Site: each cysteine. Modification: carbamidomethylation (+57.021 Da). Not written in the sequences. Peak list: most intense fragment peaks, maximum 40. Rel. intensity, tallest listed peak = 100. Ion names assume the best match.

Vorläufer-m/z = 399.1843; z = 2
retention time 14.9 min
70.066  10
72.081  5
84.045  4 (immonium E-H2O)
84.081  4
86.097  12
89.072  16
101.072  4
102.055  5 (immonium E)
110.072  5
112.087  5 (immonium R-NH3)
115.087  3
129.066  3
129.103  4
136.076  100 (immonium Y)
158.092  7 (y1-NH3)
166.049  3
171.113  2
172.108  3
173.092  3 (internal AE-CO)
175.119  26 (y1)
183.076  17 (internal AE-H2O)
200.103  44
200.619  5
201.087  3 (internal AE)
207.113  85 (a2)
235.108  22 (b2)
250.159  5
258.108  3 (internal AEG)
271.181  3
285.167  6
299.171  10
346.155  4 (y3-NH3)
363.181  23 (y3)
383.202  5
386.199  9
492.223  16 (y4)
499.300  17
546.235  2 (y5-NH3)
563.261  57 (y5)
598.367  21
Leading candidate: AYAEGMR (confidence 0.99)
Modifications: none
Precursor error: +0.3 ppm
Explained intensity: 66%
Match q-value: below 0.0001
Protein: Broad-specificity linear acyl-CoA dehydrogenase FadE5 (FRAAL0066, Q0RUJ1)
Protein positions: 409-415
Order not shown by the fragments: A1-Y2, G5-M6

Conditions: Taxon: Frankia alni ACN14a. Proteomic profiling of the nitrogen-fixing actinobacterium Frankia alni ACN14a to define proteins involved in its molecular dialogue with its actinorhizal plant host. Experimental condition: strain: ACN14a. Protease for the digest: trypsin. The data come from Q Exactive.